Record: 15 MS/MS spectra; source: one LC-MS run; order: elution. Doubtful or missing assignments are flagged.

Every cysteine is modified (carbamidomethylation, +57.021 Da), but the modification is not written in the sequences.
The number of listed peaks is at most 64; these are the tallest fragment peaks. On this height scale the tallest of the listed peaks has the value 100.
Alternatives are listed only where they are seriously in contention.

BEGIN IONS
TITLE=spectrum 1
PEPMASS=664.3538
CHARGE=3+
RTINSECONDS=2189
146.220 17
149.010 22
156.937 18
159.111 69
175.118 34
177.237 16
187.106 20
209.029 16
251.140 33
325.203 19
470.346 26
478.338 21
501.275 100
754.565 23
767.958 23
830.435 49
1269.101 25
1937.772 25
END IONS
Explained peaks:
159.111 → a2
175.118 → y1
187.106 → b2
251.140 → y5++
501.275 → y5
830.435 → y8
ID: SVTVVHHGSAALSLEPGTAR picked at isotope +2
P(correct): 60%
Runners-up: none close
Neutral mass: 1990.040 Da (M+2 peak)

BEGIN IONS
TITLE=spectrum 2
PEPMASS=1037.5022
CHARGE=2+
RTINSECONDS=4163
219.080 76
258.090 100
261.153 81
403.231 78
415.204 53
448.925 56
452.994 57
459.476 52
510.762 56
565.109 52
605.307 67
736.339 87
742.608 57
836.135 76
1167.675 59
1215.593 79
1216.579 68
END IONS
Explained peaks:
219.080 → b2
258.090 → b3-H2O
261.153 → y2
403.231 → y4
605.307 → y6
736.339 → y7
1215.593 → y12
ID: MSGLGGQGAVTAAHVMAMAANK picked at isotope +1
P(correct): 90%
Runners-up: none close
Neutral mass: 2072.990 Da (M+1 peak)

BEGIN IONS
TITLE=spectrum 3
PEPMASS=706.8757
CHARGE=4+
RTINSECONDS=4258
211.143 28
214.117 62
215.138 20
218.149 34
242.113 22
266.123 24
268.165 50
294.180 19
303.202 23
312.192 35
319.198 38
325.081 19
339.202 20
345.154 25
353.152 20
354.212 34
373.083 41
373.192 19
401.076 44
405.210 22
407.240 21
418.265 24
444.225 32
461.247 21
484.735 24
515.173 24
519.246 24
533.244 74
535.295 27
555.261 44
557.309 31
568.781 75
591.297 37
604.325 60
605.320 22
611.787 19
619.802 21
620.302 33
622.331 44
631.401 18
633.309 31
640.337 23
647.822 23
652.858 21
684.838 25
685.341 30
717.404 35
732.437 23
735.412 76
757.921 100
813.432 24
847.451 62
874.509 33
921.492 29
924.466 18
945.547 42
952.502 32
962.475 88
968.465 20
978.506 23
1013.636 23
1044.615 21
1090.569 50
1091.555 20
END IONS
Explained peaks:
218.149 → y2
294.180 → PLT-H2O internal
312.192 → PLT internal
319.198 → y3
345.154 → WGT internal
407.240 → b4
418.265 → y4
444.225 → SLWG internal
461.247 → b8++
535.295 → b5
604.325 → y6
622.331 → b6
652.858 → y13++
717.404 → b7-H2O
735.412 → b7
757.921 → y15++
813.432 → y16-H2O++
847.451 → y9
921.492 → b8
962.475 → y10
978.506 → b9
1090.569 → y11
ID: LGVHQSLWGTTEPLTLKN[Deamidated]GSVGEVTAK picked at isotope +1
P(correct): 90%
Runners-up: none close
Neutral mass: 2823.474 Da (M+1 peak)

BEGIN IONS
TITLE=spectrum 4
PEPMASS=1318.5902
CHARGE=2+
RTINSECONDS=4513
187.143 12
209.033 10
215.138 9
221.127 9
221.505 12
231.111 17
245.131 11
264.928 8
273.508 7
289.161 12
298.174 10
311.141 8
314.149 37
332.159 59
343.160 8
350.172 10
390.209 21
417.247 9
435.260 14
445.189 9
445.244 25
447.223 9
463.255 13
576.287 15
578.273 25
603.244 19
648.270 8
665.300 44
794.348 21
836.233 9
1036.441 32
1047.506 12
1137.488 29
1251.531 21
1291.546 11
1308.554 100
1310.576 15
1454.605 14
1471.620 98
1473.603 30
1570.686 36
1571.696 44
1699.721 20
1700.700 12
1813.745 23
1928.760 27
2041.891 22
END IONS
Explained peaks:
187.143 → TI-CO internal
215.138 → TI internal
221.127 → a2
231.111 → b2-H2O
245.131 → IM internal
289.161 → y2
332.159 → b3-H2O
343.160 → LDN internal
350.172 → b3
390.209 → y3
435.260 → a4
445.244 → b4-H2O
447.223 → TTIM internal
463.255 → b4
576.287 → b5-H2O
578.273 → y5
648.270 → y6-NH3
665.300 → y6
794.348 → y7
1036.441 → y10
1137.488 → y11
1251.531 → y12
1291.546 → y13-NH3
1308.554 → y13
1310.576 → b11-NH3
1454.605 → y14-NH3
1471.620 → y14
1570.686 → y15
1571.696 → y15 M+1
1699.721 → y16
1813.745 → y17
2041.891 → y19
ID: FTTIMLDNEVYGNTGGQESGMTNR picked at isotope +1
P(correct): 99%
Runners-up: none close
Neutral mass: 2635.166 Da (M+1 peak)

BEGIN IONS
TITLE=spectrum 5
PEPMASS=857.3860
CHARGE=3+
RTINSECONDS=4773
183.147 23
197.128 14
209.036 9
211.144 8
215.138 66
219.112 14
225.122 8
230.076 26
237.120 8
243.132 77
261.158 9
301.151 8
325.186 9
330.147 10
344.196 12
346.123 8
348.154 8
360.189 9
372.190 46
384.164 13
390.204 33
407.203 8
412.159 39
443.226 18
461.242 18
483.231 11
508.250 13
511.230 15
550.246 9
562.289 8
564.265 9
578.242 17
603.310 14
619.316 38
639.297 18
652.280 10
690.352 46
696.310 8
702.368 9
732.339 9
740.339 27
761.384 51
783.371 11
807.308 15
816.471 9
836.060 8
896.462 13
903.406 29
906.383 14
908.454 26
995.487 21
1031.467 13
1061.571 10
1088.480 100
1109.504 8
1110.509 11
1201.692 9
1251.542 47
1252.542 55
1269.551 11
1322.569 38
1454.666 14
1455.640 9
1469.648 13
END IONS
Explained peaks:
230.076 → b2
301.151 → a3
325.186 → PIGG internal
372.190 → y8-H2O++
390.204 → y3
461.242 → y4
562.289 → y5
619.316 → y6
690.352 → y7
761.384 → y8
807.308 → b8
906.383 → b9
908.454 → y9
995.487 → y10
1251.542 → y12-H2O
1252.542 → y12-NH3
1269.551 → y12
1322.569 → y13-H2O
1454.666 → y15
ID: N[Deamidated]NVCFGGGVPIGGACNSFAAGTATNR
P(correct): 60%
Runners-up: NN[Deamidated]VCFGGGVPIGGACNSFAAGTATNR [40%]
Neutral mass: 2569.136 Da

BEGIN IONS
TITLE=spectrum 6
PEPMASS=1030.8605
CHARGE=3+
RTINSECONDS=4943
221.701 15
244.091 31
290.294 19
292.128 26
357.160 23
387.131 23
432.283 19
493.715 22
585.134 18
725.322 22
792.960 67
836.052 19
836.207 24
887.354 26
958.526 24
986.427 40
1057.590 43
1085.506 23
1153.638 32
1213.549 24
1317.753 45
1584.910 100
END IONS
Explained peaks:
244.091 → QD internal
292.128 → QY internal
357.160 → b3
387.131 → PCE internal
432.283 → y4
725.322 → b7-H2O
792.960 → y15++
958.526 → y9
986.427 → b9
1057.590 → y10
1085.506 → b10
1213.549 → b11
1317.753 → y12
1584.910 → y15
ID: VPCEGTVQDVQYQPGLFLVASRPDATIK picked at isotope +2
P(correct): 85%
Runners-up: none close
Neutral mass: 3089.560 Da (M+2 peak)

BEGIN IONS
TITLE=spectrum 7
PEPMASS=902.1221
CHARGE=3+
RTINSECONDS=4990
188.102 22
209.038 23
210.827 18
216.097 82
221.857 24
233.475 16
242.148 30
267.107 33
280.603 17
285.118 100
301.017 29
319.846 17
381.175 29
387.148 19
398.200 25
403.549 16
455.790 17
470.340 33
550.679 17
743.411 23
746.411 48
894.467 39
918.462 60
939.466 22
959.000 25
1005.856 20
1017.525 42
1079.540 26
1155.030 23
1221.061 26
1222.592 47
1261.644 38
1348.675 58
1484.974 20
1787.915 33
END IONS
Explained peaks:
188.102 → a2
216.097 → b2
242.148 → IQ internal
285.118 → b3-H2O
387.148 → QEE internal
398.200 → b4-H2O
746.411 → y7
894.467 → y17++
918.462 → y9
959.000 → y18++
1017.525 → y10
1261.644 → y12
1348.675 → y13
1787.915 → y17
ID: NTSIIQEEPQTLSMLVGDSAGDRIK picked at isotope +2
P(correct): 85%
Runners-up: NTSIIQ[Deamidated]EEPQTLSMLVGDSAGDRIK picked at isotope +1 [5%]
Neutral mass: 2703.344 Da (M+2 peak)

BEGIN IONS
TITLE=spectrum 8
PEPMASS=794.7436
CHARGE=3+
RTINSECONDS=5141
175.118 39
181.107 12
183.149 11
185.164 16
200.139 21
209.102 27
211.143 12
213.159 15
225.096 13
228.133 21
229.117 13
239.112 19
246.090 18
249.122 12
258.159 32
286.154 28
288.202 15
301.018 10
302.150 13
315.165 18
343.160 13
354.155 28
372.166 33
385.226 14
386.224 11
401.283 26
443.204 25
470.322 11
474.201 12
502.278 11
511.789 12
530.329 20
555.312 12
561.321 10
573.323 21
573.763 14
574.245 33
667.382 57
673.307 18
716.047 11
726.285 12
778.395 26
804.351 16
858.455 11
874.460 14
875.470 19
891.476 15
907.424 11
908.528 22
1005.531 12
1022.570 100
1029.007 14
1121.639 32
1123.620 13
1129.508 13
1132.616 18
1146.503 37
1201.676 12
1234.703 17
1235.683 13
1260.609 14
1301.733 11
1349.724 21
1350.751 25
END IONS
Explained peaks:
175.118 → y1
181.107 → HA-CO internal
185.164 → LV-CO internal
200.139 → NL-CO internal
209.102 → HA internal
213.159 → LV internal
225.096 → SH internal
228.133 → NL internal
229.117 → LD internal
246.090 → MN internal
288.202 → y2
302.150 → AMV internal
343.160 → NLD internal
354.155 → b3-H2O
372.166 → b3
401.283 → y3
443.204 → b4
474.201 → MNLD internal
511.789 → y8++
530.329 → y4
561.321 → y9++
573.763 → b10++
574.245 → b5
667.382 → y5
673.307 → b6
716.047 → y18+++
804.351 → b7
908.528 → y7
1005.531 → y8-NH3
1022.570 → y8
1121.639 → y9
1146.503 → b10
1234.703 → y10
ID: FSHAMVMNLDLVNLQHEIIR picked at isotope +2
P(correct): 99%
Runners-up: none close
Neutral mass: 2381.209 Da (M+2 peak)

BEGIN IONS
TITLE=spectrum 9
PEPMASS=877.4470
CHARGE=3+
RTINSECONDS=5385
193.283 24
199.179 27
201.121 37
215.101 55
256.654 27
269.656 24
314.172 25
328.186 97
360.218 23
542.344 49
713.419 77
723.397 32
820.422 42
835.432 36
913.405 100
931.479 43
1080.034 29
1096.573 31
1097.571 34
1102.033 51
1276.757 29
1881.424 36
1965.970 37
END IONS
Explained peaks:
201.121 → y2-NH3
215.101 → b2
328.186 → b3
542.344 → y5
820.422 → y7
1096.573 → y9
1097.571 → y9 M+1
1102.033 → y18++
ID: VDLVNWSFSIDKEYLYDRAPAK picked at isotope +1
P(correct): 90%
Runners-up: none close
Neutral mass: 2629.319 Da (M+1 peak)

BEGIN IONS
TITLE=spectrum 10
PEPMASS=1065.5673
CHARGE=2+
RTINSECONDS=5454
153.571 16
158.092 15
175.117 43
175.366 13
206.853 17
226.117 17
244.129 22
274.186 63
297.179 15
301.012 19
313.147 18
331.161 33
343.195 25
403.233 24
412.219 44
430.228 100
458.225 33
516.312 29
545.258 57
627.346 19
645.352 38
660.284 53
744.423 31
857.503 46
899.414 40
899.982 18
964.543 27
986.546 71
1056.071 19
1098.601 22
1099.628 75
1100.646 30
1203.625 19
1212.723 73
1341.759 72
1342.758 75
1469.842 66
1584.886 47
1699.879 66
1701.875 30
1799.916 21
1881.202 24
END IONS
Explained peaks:
158.092 → y1-NH3
175.117 → y1
244.129 → DK internal
274.186 → y2
313.147 → b3-H2O
331.161 → b3
343.195 → DKV internal
403.233 → y3
412.219 → b4-H2O
430.228 → b4
458.225 → DKVD internal
516.312 → y4
545.258 → b5
627.346 → y5-H2O
645.352 → y5
660.284 → b6
744.423 → y6
857.503 → y7
899.414 → b8-H2O
899.982 → y15++
986.546 → y8
1056.071 → parent-H2O++
1099.628 → y9
1212.723 → y10
1341.759 → y11
1342.758 → y11 M+1
1469.842 → y12
1584.886 → y13
1699.879 → y14
ID: SDKVDDKELLELVELEVR picked at isotope +1
P(correct): 99%
Runners-up: none close
Neutral mass: 2129.120 Da (M+1 peak)

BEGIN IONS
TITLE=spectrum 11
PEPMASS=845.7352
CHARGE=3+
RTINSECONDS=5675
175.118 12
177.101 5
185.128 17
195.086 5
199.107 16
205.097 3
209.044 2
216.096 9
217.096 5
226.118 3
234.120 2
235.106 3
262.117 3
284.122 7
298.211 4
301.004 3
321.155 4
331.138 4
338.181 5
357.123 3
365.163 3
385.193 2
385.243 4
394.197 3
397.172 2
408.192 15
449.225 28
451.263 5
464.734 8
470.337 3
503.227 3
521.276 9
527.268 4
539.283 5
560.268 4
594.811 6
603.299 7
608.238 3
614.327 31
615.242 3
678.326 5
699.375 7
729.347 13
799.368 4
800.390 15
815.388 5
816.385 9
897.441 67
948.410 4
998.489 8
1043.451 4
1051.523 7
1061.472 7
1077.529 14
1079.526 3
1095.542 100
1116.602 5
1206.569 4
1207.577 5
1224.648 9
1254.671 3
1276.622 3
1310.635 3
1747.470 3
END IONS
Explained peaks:
175.118 → y1
177.101 → GF-CO internal
185.128 → b2
199.107 → PT internal
205.097 → GF internal
216.096 → SQ internal
217.096 → FS-H2O internal
226.118 → QP internal
235.106 → FS internal
262.117 → GGF internal
284.122 → PAD internal
298.211 → b3
321.155 → y2-NH3
338.181 → y2
385.243 → b4
449.225 → y7++
451.263 → y3
539.283 → b6-NH3
560.268 → PADYL internal
603.299 → y10-H2O++
614.327 → y4
729.347 → y5
799.368 → b8-NH3
800.390 → y6
816.385 → b8
897.441 → y7
998.489 → y8
1077.529 → y9-H2O
1095.542 → y9
1206.569 → y10-NH3
1207.577 → y10-NH3 M+1
1310.635 → y11
ID: LALSNGMEM[Oxidation]GGFSQPTPADYLYR picked at isotope +1
P(correct): 85%
Runners-up: none close
Neutral mass: 2534.184 Da (M+1 peak)

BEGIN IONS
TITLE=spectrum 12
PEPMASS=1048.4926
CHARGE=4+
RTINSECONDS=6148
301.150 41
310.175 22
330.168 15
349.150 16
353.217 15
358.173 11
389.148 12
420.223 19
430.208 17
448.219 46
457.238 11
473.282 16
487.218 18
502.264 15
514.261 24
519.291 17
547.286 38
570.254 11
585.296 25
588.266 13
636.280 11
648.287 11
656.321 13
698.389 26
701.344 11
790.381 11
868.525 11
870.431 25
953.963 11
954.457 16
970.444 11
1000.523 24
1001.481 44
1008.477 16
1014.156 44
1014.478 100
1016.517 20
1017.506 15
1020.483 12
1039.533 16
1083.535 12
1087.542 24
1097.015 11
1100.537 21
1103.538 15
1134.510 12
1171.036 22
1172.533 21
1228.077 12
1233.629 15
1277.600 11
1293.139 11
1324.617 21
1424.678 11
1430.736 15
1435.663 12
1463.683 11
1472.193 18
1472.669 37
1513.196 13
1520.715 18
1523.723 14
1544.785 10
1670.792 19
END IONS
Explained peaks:
301.150 → SNV internal
310.175 → y2
349.150 → FSN internal
358.173 → PPY internal
389.148 → LDC internal
420.223 → a4
430.208 → b4-H2O
448.219 → b4
457.238 → y3
487.218 → PPYE internal
514.261 → y4
519.291 → a5
547.286 → b5
585.296 → y5
588.266 → PPYET internal
698.389 → y6
701.344 → PPYETL internal
870.431 → y8
953.963 → y17++
954.457 → y17++ M+1
1001.481 → y9
1014.156 → y27+++
1083.535 → y10-NH3
1097.015 → y20++
1100.537 → y10
1277.600 → y23++
1324.617 → y12
1424.678 → b25-NH3++
1435.663 → y13-NH3
1463.683 → y26-NH3++
1472.193 → y26++
1520.715 → y27++
1523.723 → y14
1670.792 → y15
ID: VFSNVITLDCPPYETLFGNDHVFAQSHVMGDIAGFYK picked at isotope +2
P(correct): 65%
Runners-up: VFSNVITLDCPPYETLFGN[Deamidated]DHVFAQSHVMGDIAGFYK picked at isotope +1 [25%]
Neutral mass: 4189.941 Da (M+2 peak)

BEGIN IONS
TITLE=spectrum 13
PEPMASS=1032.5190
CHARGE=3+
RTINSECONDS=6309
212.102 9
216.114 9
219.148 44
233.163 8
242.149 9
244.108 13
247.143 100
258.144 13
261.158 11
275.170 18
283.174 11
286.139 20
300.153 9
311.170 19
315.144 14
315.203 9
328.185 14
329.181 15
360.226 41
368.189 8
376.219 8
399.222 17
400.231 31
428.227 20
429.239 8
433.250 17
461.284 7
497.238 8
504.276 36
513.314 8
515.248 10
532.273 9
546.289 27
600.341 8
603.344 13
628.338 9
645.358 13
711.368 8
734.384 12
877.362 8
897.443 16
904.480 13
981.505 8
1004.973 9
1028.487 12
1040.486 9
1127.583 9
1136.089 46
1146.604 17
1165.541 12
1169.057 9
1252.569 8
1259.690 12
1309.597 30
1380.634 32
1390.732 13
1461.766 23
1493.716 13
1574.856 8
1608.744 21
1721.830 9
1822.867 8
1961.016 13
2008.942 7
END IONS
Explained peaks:
219.148 → a2
233.163 → FI-CO internal
242.149 → GLA internal
247.143 → b2
258.144 → y3-NH3
261.158 → FI internal
275.170 → y3
286.139 → VDA internal
300.153 → DAI internal
328.185 → IVD internal
329.181 → AISG internal
360.226 → b3
376.219 → y4
399.222 → IVDA internal
504.276 → y6
603.344 → y7
645.358 → b6
734.384 → y8
897.443 → y9
1004.973 → y20++
1028.487 → y10
1040.486 → y21++
1165.541 → y11
1169.057 → y24++
1252.569 → y12
1309.597 → y13
1380.634 → y14
1493.716 → y15
1608.744 → y16
1721.830 → y17
1822.867 → y18
2008.942 → y20
ID: VFIVDAISGLAGETIDIAGSHMYMVAGTAGK picked at isotope +1
P(correct): 99%
Runners-up: none close
Neutral mass: 3094.535 Da (M+1 peak)

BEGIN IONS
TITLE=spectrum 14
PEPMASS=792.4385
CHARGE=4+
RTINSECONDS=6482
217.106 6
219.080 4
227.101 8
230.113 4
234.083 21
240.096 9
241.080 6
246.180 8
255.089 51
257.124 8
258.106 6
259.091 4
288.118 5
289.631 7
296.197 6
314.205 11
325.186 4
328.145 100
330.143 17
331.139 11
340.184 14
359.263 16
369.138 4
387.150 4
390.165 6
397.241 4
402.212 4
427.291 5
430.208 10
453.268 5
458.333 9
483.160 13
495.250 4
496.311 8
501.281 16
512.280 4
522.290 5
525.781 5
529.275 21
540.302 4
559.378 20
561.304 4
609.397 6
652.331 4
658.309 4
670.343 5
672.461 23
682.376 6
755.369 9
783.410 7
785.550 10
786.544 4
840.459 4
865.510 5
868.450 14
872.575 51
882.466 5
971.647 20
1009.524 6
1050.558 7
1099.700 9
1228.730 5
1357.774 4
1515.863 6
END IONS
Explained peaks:
230.113 → SAA internal
246.180 → y2
288.118 → SAE internal
296.197 → ILS-H2O internal
314.205 → ILS internal
325.186 → b4-H2O
331.139 → SGW internal
340.184 → PEI internal
359.263 → y3
369.138 → EEQ-H2O internal
387.150 → EEQ internal
427.291 → LLTV internal
430.208 → VSGW internal
453.268 → PEIL internal
458.333 → y4
501.281 → a5
529.275 → b5
540.302 → PEILS internal
559.378 → y5
672.461 → y6
755.369 → b7
785.550 → y7
840.459 → a8
868.450 → b8
872.575 → y8
971.647 → y9
1050.558 → b10-H2O
1099.700 → y10
1228.730 → y11
1357.774 → y12
1515.863 → y14
ID: VVSGWPEILSAAAQQLSAEEQVSLLTVLVK picked at isotope +1
P(correct): 98%
Runners-up: none close
Neutral mass: 3165.725 Da (M+1 peak)

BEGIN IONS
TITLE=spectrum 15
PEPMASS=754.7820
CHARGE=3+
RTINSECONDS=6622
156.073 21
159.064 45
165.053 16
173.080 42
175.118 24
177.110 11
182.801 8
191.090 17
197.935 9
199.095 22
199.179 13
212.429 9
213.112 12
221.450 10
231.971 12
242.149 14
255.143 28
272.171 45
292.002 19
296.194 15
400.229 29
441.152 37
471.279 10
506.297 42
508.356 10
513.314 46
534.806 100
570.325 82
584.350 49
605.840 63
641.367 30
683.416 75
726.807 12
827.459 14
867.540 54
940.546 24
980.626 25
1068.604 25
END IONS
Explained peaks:
175.118 → y1
242.149 → LQ internal
255.143 → y2-NH3
272.171 → y2
296.194 → b3
400.229 → y3
513.314 → y4
584.350 → y5
683.416 → y6
827.459 → b8
867.540 → y8
940.546 → b9
980.626 → y9
1068.604 → b11
ID: VPVVLDGFIAGAAALIAVALQPR picked at isotope +1
P(correct): 98%
Runners-up: none close
Neutral mass: 2261.324 Da (M+1 peak)

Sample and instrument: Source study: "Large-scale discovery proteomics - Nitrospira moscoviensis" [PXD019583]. organism=Nitrospira moscoviensis. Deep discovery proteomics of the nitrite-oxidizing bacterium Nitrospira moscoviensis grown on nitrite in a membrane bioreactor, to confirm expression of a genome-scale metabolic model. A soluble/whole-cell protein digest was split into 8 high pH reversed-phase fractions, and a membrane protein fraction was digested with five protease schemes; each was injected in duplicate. Sample conditions: run type: fraction series; strain: M-1; genome: NZ_CP011801.1; material: cells; medium: NOB mineral salts medium with nitrite; setting: membrane bioreactor, steady state; extract: soluble protein fraction, high pH reversed-phase fractionated; fraction: high pH fraction 8. Peptides were generated by digestion with trypsin. What were the spectra measured on? Q Exactive.